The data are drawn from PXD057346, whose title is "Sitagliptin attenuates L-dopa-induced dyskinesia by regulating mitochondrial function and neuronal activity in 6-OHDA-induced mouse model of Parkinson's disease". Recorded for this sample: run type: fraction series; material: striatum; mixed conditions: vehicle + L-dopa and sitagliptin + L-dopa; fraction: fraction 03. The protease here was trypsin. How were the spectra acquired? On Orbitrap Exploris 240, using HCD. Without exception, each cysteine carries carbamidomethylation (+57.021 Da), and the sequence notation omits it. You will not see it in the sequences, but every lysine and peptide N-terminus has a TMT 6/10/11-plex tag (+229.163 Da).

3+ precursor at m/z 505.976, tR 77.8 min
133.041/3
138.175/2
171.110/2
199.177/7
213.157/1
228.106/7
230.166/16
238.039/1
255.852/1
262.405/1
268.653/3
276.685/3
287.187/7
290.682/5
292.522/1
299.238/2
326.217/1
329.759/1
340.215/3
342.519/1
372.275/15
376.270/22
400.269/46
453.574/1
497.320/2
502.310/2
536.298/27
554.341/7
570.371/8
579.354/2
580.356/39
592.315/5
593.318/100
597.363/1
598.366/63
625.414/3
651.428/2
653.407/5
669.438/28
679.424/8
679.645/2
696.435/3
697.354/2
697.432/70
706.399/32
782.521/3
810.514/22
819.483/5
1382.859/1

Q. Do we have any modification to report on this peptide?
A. None.

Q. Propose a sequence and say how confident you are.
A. GIPTVLIGCK (0.99)

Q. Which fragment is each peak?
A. 376.270 = y1 +K; 536.298 = y2 +C; 268.653 = y2++; 593.318 = y3 +G; 706.399 = y4 +I; 819.483 = y5 +L; 287.187 = b1 +G; 400.269 = b2 +I; 497.320 = b3 +P; 598.366 = b4 +T; 697.432 = b5 +V; 810.514 = b6 +L; 580.356 = b4-H2O; 679.424 = b5-H2O; 372.275 = a2; 570.371 = a4; 669.438 = a5; 782.521 = a6; 171.110 = IG internal; 213.157 = VL internal; 133.041 = immonium C(cam); 230.166 = cleaved tag

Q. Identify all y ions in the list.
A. y1, y2, y3, y4 and y5.

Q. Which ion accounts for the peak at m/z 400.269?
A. The ion observed at m/z 400.269 is b2. It represents the first 2 residues (GI), charge 1+.

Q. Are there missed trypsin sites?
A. The peptide contains none.

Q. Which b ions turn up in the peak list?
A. b1, b2, b3, b4, b5 and b6.